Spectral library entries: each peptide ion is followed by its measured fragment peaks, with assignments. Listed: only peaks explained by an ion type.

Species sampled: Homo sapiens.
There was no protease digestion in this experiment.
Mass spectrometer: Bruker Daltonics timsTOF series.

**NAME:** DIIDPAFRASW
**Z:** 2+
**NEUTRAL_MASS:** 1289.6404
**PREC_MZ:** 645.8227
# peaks
201.120 <1> a2, 229.112 <1> b2, 342.192 <1> b3, 457.221 <3> b4, 472.260 <1> int(PAFR), 519.262 <5> y4, 625.319 <1> b6, 630.332 <2> int(PAFRAS), 666.331 <8> y5, 737.368 <13> y6,
816.389 <1> y7-H2O, 834.422 <100> y7, 928.475 <1> b8, 931.416 <1> y8-H2O, 949.449 <46> y8, 1062.532 <20> y9, 1086.559 <2> b10
Conf.: 0.99

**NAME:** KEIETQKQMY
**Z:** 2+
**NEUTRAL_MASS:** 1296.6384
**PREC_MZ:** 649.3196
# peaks
313.116 <3> y2, 371.223 <2> b3, 423.173 <2> y3-H2O, 484.262 <3> b8-H2O(2+), 484.761 <3> b8-NH3(2+), 500.264 <4> b4, 550.272 <3> b9-NH3(2+), 569.271 <3> y4, 583.292 <2> b5-H2O, 640.311 <2> precursor-H2O(2+),
680.304 <3> y5-NH3, 697.334 <1> y5, 711.362 <3> b6-H2O, 712.347 <1> b6-NH3, 729.378 <7> b6, 781.358 <1> y6-NH3, 798.377 <3> y6, 839.438 <3> b7-H2O, 840.430 <1> b7-NH3, 857.468 <19> b7,
927.418 <7> y7, 967.506 <3> b8-H2O, 985.532 <12> b8, 1023.473 <2> y8-NH3, 1040.499 <2> y8, 1088.570 <5> a9, 1116.558 <17> b9, 1151.549 <1> y9-H2O, 1169.544 <4> y9, 1297.631 <100> precursor
Conf.: 0.99

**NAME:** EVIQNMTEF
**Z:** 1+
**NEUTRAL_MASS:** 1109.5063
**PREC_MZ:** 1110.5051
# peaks
356.186 <10> int(IQN), 374.145 <15> int(QNM), 470.256 <30> b4, 475.191 <26> int(QNMT), 476.172 <11> int(NMTE), 584.298 <59> b5, 641.255 <25> y5, 687.335 <23> a6, 697.331 <23> b6-H2O, 698.316 <50> b6-NH3,
715.337 <100> b6, 751.306 <14> y6-H2O, 769.311 <34> y6, 882.392 <16> y7, 927.422 <12> b8-H2O, 945.433 <40> b8, 1092.488 <22> precursor-H2O
Conf.: 0.99

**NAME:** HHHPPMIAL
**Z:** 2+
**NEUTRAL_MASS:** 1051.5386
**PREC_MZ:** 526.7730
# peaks
275.120 <13> b2, 394.169 <58> b3-H2O, 412.186 <59> b3, 439.233 <14> int(PPMI), 463.206 <8> int(HPPM), 509.232 <6> b4, 510.265 <20> int(PPMIA), 544.312 <5> y5, 578.284 <7> a5, 606.284 <12> b5,
641.364 <53> y6, 737.327 <100> b6, 778.422 <10> y7, 822.412 <3> a7, 850.409 <67> b7, 915.484 <7> y8, 921.444 <48> b8, 1052.541 <26> precursor
Conf.: 0.99